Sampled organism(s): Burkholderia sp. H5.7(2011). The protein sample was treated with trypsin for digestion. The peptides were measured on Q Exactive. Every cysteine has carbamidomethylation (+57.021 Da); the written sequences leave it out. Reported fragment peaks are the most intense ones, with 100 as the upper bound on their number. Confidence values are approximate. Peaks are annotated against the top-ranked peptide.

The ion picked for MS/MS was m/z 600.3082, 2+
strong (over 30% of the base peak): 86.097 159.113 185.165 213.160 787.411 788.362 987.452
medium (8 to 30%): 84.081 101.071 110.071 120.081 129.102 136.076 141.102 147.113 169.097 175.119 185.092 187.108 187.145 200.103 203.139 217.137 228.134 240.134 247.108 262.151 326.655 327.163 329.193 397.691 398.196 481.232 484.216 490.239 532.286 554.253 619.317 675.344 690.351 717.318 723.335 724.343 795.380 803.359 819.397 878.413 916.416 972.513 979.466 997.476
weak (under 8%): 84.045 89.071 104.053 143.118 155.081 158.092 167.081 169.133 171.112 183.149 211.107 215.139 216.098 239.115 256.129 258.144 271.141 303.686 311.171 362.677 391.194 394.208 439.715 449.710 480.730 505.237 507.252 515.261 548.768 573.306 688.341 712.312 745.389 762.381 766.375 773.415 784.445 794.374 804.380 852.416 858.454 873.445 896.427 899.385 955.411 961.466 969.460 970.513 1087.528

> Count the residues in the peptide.
The peptide is 10 residues long.

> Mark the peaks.
175.119 y1 +R | 262.151 y2 +S | 391.194 y3 +E | 554.253 y4 +Y | 717.318 y5 +Y | 788.362 y6 +A | 916.416 y7 +Q | 987.452 y8 +A | 213.160 b2 +LV | 158.092 y1-17 | 899.385 y7-17 | 449.710 y7-18(2+) | 185.165 a2 | 271.141 int. AQA | 84.045 immonium E-18 | 86.097 immonium L/I | 101.071 immonium Q | 136.076 immonium Y

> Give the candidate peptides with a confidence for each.
LVAQAYYESR
Confidence in the match: 0.99
Alternatives: none

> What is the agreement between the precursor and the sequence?
The m/z should be 600.3064 in theory, so the error is +3.0 ppm.